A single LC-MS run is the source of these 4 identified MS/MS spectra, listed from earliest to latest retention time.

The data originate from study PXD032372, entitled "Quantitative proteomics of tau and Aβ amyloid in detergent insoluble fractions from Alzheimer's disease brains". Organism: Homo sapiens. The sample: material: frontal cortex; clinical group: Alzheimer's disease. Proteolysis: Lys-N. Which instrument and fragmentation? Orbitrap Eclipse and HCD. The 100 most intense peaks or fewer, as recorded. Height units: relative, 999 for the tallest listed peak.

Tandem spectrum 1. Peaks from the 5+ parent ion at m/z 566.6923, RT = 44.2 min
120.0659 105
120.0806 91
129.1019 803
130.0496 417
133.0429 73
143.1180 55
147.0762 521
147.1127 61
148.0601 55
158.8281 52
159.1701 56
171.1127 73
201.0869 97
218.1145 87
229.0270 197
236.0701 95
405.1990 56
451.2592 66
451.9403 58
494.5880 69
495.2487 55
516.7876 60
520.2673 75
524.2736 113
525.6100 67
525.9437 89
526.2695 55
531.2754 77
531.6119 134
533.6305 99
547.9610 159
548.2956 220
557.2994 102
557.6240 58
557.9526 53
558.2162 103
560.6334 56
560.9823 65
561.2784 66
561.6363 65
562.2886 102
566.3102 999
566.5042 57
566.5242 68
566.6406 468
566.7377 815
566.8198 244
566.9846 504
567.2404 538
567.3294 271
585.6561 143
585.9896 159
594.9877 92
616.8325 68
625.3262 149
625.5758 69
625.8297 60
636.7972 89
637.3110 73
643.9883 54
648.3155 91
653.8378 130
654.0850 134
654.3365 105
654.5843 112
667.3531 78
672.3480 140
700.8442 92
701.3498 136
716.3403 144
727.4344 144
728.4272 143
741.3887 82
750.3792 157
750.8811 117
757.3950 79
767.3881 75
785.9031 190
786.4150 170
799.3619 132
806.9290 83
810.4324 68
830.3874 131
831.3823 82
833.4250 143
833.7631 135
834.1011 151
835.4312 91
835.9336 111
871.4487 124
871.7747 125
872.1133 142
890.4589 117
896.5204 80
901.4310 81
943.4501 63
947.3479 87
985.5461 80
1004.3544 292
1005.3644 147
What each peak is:
147.08: y1 +Q
218.11: y2 +A
636.80: b10^2+
700.84: b11^2+ +K
750.38: b12^2+ +V
785.90: b13^2+ +A
524.27: b13^3+
835.43: b14^2+ +V
557.30: b14^3+
594.99: b15^3+ +L
833.43: b21^3+
871.45: b22^3+ +N
130.05: y1-NH3
201.09: y2-NH3
741.39: b12-H2O^2+
701.35: b11^2+ M+1
750.88: b12^2+ M+1
833.76: b21^3+ M+1
834.10: b21^3+ M+2
835.93: b14^2+ M+1
Peptide candidates:
#1 KWQVSREDQDKVAVLSQNRTENAQ - 0.90
Modifications: none
Error: +3.0 ppm
Bond coverage: 9 of 23

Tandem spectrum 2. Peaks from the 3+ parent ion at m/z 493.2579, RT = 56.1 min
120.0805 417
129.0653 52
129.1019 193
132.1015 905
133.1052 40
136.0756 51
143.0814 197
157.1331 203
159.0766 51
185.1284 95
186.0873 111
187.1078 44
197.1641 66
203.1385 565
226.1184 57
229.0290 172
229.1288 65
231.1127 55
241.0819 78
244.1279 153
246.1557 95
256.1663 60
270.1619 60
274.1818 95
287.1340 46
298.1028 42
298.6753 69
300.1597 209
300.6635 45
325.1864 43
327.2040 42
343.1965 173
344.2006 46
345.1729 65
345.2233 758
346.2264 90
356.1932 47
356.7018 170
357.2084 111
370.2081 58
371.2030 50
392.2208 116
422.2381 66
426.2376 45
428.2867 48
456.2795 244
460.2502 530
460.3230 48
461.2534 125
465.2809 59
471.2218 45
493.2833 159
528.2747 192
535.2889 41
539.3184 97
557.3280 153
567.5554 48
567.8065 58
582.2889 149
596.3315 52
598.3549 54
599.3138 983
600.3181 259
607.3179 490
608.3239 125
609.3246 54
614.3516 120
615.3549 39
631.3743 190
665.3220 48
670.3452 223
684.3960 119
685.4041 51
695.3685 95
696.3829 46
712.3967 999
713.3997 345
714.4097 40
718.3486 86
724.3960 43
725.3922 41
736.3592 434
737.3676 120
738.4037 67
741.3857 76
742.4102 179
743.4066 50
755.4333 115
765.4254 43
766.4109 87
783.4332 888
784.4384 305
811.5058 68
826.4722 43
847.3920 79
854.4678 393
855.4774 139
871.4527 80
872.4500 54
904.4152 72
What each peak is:
246.16: y2 +RA
345.22: y3 +V
460.25: y4 +D
607.32: y5 +F
736.36: y6 +E
244.13: b2 +KD
343.20: b3 +V
456.28: b4 +L
557.33: b5 +T
614.35: b6 +G
742.41: b7 +Q
871.45: b8 +E
229.13: y2-NH3
718.35: y6-H2O
847.39: y7-NH3
904.42: y8-NH3
226.12: b2-H2O
325.19: b3-H2O
539.32: b5-H2O
270.16: b5-H2O^2+
596.33: b6-H2O
298.68: b6-H2O^2+
724.40: b7-H2O
428.29: a4
714.41: a7
287.13: int TGQ
371.20: int DVR
120.08: imm(F)
344.20: b3 M+1
346.23: y3 M+1
461.25: y4 M+1
608.32: y5 M+1
609.32: y5 M+2
615.35: b6 M+1
737.37: y6 M+1
872.45: b8 M+1
Peptide candidates:
#1 KDVLTGQEFDVRA - 0.99
Modifications: none
Error: -3.6 ppm
Bond coverage: 10 of 12

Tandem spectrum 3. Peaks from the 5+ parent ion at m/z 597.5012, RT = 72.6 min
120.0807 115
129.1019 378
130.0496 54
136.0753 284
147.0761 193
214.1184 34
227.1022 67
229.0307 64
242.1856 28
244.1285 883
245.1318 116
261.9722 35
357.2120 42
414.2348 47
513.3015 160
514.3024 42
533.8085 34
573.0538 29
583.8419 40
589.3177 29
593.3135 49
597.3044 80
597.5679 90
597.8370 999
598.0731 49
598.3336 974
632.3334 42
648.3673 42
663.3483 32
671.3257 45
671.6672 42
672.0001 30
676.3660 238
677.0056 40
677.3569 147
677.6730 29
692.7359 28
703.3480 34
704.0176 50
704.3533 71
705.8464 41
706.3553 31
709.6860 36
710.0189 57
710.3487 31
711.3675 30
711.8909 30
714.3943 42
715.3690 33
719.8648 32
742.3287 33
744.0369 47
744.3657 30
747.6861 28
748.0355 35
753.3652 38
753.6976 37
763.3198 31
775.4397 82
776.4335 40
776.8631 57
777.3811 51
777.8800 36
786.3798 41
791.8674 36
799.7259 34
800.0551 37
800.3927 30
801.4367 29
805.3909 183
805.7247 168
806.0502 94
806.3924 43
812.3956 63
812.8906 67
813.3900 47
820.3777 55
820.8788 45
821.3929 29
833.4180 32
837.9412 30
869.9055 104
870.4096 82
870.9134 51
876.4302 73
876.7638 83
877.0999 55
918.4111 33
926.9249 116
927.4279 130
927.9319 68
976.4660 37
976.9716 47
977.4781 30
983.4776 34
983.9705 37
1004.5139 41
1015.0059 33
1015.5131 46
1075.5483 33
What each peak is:
147.08: y1 +Q
244.13: y2 +P
357.21: y3 +L
242.19: b2 +KL
414.23: b4 +GD
513.30: b5 +V
676.37: b6 +Y
775.44: b7 +V
1004.51: b9 +ND
1075.55: b10 +A
709.69: b20^3+
753.37: b21^3+ +M
786.38: b22^3+ +V
805.39: b23^3+ +G
876.43: b25^3+ +VN
130.05: y1-NH3
227.10: y2-NH3
648.37: a6
214.12: int VN
120.08: imm(F)
136.08: imm(Y)
245.13: y2 M+1
514.30: b5 M+1
710.02: b20^3+ M+1
710.35: b20^3+ M+2
753.70: b21^3+ M+1
805.72: b23^3+ M+1
876.76: b25^3+ M+1
877.10: b25^3+ M+2
Peptide candidates:
#1 KLGDVYVNDAFGTAHRAHSSMVGVNLPQ - 0.99
Modifications: none
Error: -2.5 ppm
Bond coverage: 14 of 27

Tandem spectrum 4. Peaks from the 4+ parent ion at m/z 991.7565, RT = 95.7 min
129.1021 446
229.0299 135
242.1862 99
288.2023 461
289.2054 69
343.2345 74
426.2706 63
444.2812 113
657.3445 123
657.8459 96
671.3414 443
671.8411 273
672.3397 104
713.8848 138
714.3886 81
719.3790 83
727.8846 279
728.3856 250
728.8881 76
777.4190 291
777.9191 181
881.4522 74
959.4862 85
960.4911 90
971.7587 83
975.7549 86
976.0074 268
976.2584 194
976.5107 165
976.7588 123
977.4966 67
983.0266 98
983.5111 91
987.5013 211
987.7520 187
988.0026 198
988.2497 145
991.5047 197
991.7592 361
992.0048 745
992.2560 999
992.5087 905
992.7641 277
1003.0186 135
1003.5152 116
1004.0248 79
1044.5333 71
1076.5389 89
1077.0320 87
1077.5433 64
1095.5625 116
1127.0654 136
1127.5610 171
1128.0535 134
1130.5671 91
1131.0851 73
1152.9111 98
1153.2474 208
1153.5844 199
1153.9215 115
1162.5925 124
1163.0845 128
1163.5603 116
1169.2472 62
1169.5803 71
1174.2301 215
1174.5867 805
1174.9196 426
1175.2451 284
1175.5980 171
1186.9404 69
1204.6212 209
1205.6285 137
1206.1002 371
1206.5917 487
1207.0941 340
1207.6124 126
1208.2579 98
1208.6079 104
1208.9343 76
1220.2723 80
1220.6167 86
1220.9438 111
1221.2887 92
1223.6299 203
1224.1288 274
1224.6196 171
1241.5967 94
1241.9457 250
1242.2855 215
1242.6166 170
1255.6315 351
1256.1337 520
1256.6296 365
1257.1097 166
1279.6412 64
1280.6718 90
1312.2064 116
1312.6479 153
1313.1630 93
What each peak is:
288.20: y2 +LR
983.51: y9
881.45: y15^2+
959.49: y17^2+ +GV
1003.02: y18^2+ +S
1076.54: y19^2+ +M[+15.9949]
1127.07: y20^2+ +T
1162.59: y21^2+ +A
1206.10: y22^2+ +S
1255.63: y23^2+ +V
1174.23: y32^3+
1241.60: y34^3+ +TT
242.19: b2 +KL
343.23: b3 +T
444.28: b4 +T
977.50: b9
1204.62: b11 +LN
671.34: b12^2+ +H
727.88: b13^2+ +L
777.42: b14^2+ +V
1044.53: y19-CH4SO^2+
1223.63: y23-CH4SO^2+
426.27: b4-H2O
719.38: b13-NH3^2+
975.75: prec-CH4SO^4+
987.50: prec-NH3^4+
991.76: prec^4+
289.21: y2 M+1
671.84: b12^2+ M+1
672.34: b12^2+ M+2
728.39: b13^2+ M+1
728.89: b13^2+ M+2
777.92: b14^2+ M+1
976.01: prec-CH4SO^4+ M+1
976.26: prec-CH4SO^4+ M+2
976.51: prec-CH4SO^4+ M+3
987.75: prec-NH3^4+ M+1
988.00: prec-NH3^4+ M+2
988.25: prec-NH3^4+ M+3
992.00: prec^4+ M+1
992.26: prec^4+ M+2
992.51: prec^4+ M+3
1003.52: y18^2+ M+1
1004.02: y18^2+ M+2
1077.03: y19^2+ M+1
1127.56: y20^2+ M+1
1128.05: y20^2+ M+2
1163.08: y21^2+ M+1
1205.63: b11 M+1
1206.59: y22^2+ M+1
1207.09: y22^2+ M+2
1224.13: y23-CH4SO^2+ M+1
1256.13: y23^2+ M+1
1256.63: y23^2+ M+2
Peptide candidates:
#1 KLTTPTYGDLNHLVSATM[+15.9949]SGVTTC[+57.0215]LRFPGQLNADLR - 0.99
Modifications: oxidation on M18 and carbamidomethylation on C24
Error: -0.3 ppm
Bond coverage: 16 of 35